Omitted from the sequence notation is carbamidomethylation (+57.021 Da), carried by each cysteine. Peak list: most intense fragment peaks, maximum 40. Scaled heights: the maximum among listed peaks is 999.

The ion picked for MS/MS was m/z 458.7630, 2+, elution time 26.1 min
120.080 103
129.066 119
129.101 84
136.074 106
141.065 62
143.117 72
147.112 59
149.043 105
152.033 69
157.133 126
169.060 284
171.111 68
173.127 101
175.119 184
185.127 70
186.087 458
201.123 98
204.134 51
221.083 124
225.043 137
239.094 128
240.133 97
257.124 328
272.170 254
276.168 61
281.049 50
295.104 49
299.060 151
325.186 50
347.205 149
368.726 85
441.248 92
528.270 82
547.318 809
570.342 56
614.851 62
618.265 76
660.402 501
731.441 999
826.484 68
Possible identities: {"GQALSIATR": "secure"}
Precursor mass error: -2.5 ppm
Backbone bonds with an ion: 6 of 8
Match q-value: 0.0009
Order not shown by the fragments: G1-Q2, S5-I6
What each peak is: int. AL-CO (157.133), b2-NH3 (169.060), int. LS-CO (173.127), y1 (175.119), int. AL (185.127), b2 (186.087), int. LS (201.123), b3 (257.124), y2 (276.168), y3 (347.205), y5 (547.318), y6 (660.402), y7 (731.441)

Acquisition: Enzymatic digestion was performed using trypsin. Data were collected with HCD fragmentation on LTQ Orbitrap Elite.